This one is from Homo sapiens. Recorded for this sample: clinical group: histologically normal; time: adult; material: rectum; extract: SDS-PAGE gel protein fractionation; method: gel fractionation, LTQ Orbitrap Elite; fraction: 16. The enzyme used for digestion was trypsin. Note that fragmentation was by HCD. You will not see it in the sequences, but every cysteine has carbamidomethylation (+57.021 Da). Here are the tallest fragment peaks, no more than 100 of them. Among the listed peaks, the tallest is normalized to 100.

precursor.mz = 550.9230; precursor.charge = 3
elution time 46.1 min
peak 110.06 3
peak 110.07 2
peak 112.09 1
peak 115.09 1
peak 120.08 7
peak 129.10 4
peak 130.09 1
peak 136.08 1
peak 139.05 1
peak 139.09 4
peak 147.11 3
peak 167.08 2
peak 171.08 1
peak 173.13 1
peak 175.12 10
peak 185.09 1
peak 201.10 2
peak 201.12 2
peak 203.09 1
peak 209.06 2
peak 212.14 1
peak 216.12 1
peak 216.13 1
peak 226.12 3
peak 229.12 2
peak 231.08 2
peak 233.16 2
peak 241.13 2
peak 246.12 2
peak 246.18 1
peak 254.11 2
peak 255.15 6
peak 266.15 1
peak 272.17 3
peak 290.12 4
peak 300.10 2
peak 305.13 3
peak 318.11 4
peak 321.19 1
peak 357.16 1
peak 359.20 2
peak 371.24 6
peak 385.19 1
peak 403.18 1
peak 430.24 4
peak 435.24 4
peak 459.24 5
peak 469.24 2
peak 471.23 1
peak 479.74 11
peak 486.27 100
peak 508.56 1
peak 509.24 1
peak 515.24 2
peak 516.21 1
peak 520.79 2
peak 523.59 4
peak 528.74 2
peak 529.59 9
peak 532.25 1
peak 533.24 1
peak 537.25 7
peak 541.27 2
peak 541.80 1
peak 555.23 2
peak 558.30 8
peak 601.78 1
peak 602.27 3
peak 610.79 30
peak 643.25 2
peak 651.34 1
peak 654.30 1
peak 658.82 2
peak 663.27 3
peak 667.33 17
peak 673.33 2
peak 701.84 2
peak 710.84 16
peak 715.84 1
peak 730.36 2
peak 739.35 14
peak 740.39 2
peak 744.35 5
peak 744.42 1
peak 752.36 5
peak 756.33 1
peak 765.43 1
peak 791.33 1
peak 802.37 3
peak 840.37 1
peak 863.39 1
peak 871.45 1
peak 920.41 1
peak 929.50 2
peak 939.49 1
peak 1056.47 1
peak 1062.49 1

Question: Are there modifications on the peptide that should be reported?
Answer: Yes (acetylation on the N-terminus).

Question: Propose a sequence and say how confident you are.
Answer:
#1 [+42.0106]-MGSIFDREDQASPR (99%)

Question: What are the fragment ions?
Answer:
imm(R-NH3) 112.09
imm(F) 120.08
int(SP-H2O) 167.08
int(SI-CO) 173.13
y1 175.12
int(SP) 185.09
int(SI) 201.12
a2 203.09
b2 231.08
y2-NH3 255.15
y2 272.17
a3 290.12
b3-H2O 300.10
b3 318.11
y3 359.20
y4 430.24
y8-NH3++ 471.23
y8++ 479.74
int(DRED) 516.21
y9-NH3++ 528.74
y9++ 537.25
y5-NH3 541.27
y5 558.30
y10-H2O++ 601.78
y10-NH3++ 602.27
y10++ 610.79
y11-NH3++ 658.82
y11++ 667.33
y6 673.33
y12-H2O++ 701.84
y12++ 710.84
y13-H2O++ 730.36
y13++ 739.35
y7 802.37
y9-NH3 1056.47